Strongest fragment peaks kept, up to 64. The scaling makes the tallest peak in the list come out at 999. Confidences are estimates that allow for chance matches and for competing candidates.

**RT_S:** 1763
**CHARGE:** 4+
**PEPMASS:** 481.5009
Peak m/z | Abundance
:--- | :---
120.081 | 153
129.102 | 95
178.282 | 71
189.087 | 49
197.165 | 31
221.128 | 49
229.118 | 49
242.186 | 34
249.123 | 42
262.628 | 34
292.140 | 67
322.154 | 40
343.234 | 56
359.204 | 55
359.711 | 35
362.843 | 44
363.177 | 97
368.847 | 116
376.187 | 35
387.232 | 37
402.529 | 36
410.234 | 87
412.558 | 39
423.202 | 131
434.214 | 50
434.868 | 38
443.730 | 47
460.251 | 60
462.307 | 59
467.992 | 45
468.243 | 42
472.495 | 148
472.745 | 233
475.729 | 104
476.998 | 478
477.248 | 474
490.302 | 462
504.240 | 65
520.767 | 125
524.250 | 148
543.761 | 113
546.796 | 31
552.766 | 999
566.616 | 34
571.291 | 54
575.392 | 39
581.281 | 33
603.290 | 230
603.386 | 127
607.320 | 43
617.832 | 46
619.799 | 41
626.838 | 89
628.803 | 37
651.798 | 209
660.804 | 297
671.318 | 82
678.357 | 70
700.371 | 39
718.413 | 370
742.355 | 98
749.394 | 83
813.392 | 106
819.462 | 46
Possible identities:
1. KITFLDTPGHAAFTTM[Oxidation]R (99%)
Modified residues: oxidation on M16
Chemical formula: C86H135N23O25S
Mass error: +1.3 ppm
Bonds covered: 14 of 16
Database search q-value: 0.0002
Source protein: Translation initiation factor IF-2 (infB, P17889)
Position in protein: 267-283
Protein's organism: Bacillus subtilis
Precursor neutral mass: 1921.974 Da
Fragment ions:
120.081: imm(F)
221.128: internal TF-CO
229.118: internal LD
242.186: b2
249.123: internal TF
262.628: y4++
292.140: internal PGH
322.154: y2
343.234: b3
359.204: y3-CH4SO
359.711: b6++
363.177: internal PGHA
368.847: y10+++
376.187: internal FLD
402.529: y11+++
410.234: b7++
423.202: y3
434.214: internal PGHAA
443.730: y8-CH4SO++
460.251: y4-CH4SO
462.307: a4
475.729: y8++
476.998: precursor-H2O++++
477.248: precursor-NH3++++
490.302: b4
504.240: y9++
520.767: y10-CH4SO++
524.250: y4
543.761: y10-H2O++
546.796: b10-H2O++
552.766: y10++
571.291: y11-CH4SO++
575.392: a5
581.281: internal PGHAAF
603.290: y11++
603.386: b5
607.320: y5-CH4SO
617.832: b12-H2O++
626.838: b12++
628.803: y12-CH4SO++
651.798: y12-H2O++
660.804: y12++
671.318: y5
678.357: y6-CH4SO
700.371: b13++
718.413: b6
742.355: y6
749.394: y7-CH4SO
813.392: y7
819.462: b7

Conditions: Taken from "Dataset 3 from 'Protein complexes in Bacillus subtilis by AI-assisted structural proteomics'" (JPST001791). The analysed material came from Bacillus subtilis subsp. subtilis str. 168. The sample: strain: 168; material: cells, soluble proteome; treatment: in-cell crosslinking with DSSO; extract: crosslinked peptides enriched by cation exchange and size exclusion chromatography. The protease used was trypsin. Mass spectrometer used: Orbitrap Fusion Lumos.